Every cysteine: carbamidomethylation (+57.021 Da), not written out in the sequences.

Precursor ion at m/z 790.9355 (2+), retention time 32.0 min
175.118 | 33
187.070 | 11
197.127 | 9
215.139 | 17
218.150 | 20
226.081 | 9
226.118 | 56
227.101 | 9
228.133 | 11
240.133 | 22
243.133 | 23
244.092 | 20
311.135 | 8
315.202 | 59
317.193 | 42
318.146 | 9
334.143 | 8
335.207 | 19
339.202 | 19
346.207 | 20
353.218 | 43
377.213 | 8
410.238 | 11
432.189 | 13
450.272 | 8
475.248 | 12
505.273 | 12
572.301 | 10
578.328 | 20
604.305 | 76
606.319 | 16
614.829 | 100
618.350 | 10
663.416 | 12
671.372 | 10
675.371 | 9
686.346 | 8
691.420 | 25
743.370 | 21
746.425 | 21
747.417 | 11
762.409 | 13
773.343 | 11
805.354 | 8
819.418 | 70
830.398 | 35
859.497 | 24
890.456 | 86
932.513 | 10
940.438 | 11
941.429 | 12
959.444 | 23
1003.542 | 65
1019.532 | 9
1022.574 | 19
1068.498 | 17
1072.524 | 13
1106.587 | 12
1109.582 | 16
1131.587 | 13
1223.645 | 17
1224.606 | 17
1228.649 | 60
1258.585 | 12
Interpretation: [-17.0265]-QKLPQLAGSSIEGAAK, probability 0.99
Modifications: cyclisation to pyroglutamate on the N-terminus
Molecular formula: C69H117N19O23
Theoretical neutral mass: 1579.8570 Da
Explained intensity: 54%
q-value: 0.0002
Neutral mass: 1579.856 Da
Ion assignments: 218.150 -> y2, 346.207 -> y4, 475.248 -> y5, 675.371 -> y7, 762.409 -> y8, 819.418 -> y9, 890.456 -> y10, 1003.542 -> y11, 1131.587 -> y12, 1228.649 -> y13, 614.829 -> y13^2, 671.372 -> y14^2, 240.133 -> b2, 353.218 -> b3, 450.272 -> b4, 578.328 -> b5, 691.420 -> b6, 410.238 -> b8^2, 606.319 -> y13-NH3^2, 335.207 -> b3-H2O, 663.416 -> a6, 187.070 -> int(EG), 215.139 -> int(IE-CO), 226.118 -> int(PQ), 243.133 -> int(IE), 339.202 -> int(LPQ)

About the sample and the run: Sample species: Nicotiana benthamiana. Sample details: material: leaf; treatment: biotin labelling; time: 30 min; extract: streptavidin enrichment of biotinylated proteins. Proteins were proteolysed with trypsin. Instrument: Q Exactive, HCD.